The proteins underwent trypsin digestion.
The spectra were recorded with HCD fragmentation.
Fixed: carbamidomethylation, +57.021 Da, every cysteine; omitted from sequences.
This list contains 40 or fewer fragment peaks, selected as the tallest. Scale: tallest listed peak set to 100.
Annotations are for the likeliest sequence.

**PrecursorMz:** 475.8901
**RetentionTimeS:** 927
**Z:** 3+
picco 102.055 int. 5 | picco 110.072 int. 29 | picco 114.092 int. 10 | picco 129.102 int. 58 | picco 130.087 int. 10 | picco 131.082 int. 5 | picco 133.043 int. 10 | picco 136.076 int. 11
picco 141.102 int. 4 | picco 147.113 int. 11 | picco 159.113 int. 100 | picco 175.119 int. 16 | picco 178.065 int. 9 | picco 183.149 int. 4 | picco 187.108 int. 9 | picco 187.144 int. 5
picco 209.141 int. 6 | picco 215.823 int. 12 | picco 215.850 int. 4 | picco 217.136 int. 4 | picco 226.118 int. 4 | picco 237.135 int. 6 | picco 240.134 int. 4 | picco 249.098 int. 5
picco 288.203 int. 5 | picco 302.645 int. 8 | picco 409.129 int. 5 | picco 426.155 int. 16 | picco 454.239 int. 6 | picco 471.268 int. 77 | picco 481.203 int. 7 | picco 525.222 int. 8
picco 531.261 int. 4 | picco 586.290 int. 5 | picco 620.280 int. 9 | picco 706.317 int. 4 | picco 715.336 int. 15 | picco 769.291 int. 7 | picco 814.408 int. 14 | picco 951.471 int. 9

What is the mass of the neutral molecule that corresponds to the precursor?
Computed: 1424.648 Da. Method: (m/z − 1.00728) × 3.

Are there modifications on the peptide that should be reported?
No.

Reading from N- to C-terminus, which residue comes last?
Arginine (R).

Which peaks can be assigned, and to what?
imm(E) 102.055
imm(H) 110.072
imm(C(cam)) 133.043
a2 159.113
y1 175.119
b2 187.108
int HV-CO 209.141
int PQ 226.118
int HV 237.135
int CQH 426.155
y4-NH3 454.239
y4 471.268
int HVED 481.203
int VCQH 525.222
y9-H2O++ 531.261
y5 586.290
y10++ 620.280
y6 715.336
y7 814.408
y8 951.471

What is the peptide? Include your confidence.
{"SVCQHVEDPQAR": "99%"}

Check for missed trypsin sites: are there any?
No.

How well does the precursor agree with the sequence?
The calculated m/z comes out at 475.8895, for an error of +1.3 ppm.

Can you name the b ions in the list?
b2.